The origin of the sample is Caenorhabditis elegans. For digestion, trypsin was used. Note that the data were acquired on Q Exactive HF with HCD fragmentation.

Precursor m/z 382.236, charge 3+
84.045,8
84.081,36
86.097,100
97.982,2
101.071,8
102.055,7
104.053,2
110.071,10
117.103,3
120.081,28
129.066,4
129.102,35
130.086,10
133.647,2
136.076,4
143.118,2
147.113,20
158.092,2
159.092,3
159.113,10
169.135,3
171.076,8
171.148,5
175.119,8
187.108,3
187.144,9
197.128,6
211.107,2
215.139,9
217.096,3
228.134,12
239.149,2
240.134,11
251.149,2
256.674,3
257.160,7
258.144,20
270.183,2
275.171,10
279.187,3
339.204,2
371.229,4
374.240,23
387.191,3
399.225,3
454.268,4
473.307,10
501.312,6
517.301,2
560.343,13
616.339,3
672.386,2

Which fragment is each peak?
mz,ion
147.113,y1 +K
275.171,y2 +Q
374.240,y3 +V
473.307,y4 +V
560.343,y5 +S
371.229,b3 +IKE
672.386,b6 +LTS
129.102,y1-H2O
130.086,y1-NH3
257.160,y2-H2O
258.144,y2-NH3
159.113,int SV-CO
187.108,int SV
187.144,int LT-CO
197.128,int LT-H2O
215.139,int LT
228.134,int VQ
84.045,Imm-E-H2O
84.081,Imm-K-NH3
86.097,Imm-L/I
101.071,Imm-Q
102.055,Imm-E

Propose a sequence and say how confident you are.
1) IKELTSVVQK	confident, 99%

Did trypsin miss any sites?
Yes, 1; the enzyme did not cut after K2.